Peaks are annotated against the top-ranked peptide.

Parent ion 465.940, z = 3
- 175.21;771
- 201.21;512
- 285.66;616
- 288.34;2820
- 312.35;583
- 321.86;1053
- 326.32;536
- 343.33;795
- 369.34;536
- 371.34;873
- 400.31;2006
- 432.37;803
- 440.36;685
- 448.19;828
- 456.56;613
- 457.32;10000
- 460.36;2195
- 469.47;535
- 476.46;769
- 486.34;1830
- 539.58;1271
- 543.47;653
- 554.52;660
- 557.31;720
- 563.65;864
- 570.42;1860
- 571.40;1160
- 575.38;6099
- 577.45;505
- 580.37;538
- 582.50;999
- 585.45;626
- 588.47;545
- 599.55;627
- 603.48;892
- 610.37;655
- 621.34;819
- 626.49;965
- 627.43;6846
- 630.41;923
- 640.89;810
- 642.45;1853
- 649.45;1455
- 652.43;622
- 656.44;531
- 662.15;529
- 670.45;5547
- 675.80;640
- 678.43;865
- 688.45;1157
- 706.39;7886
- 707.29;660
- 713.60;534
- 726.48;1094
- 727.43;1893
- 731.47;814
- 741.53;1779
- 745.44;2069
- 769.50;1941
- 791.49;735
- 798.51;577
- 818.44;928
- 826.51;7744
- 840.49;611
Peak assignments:
175.21 y1
343.33 y3
400.31 y4
440.36 y5-NH3
457.32 y5
570.42 y6
575.38 b12 2+
610.37 y7-NH3
627.43 y7
642.45 a6
652.43 b6-H2O
670.45 b6
726.48 y8
769.50 b7
826.51 b8
Peptide matches: {"ALRETVVGLGGPAR": 0.99}
Calculated mass: 1394.7994 Da; Bonds covered: 8 of 13; Precursor neutral mass: 1394.798 Da; Residues whose order the peaks leave open: A1-V6

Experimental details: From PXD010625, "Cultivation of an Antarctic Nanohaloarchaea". Sample conditions: run type: fraction series; organism: Candidatus Nanohaloarchaeum antarcticus with Halorubrum lacusprofundi (enrichment co-culture); material: cells (whole cell protein extract); extract: SDS-PAGE gel slice, in-gel trypsin digest; fraction: gel slice 52-95 kDa. Protein digestion was performed with trypsin. The experiment used Orbitrap Fusion Lumos as its mass spectrometer. Fragment m/z values are accurate only to about 0.5.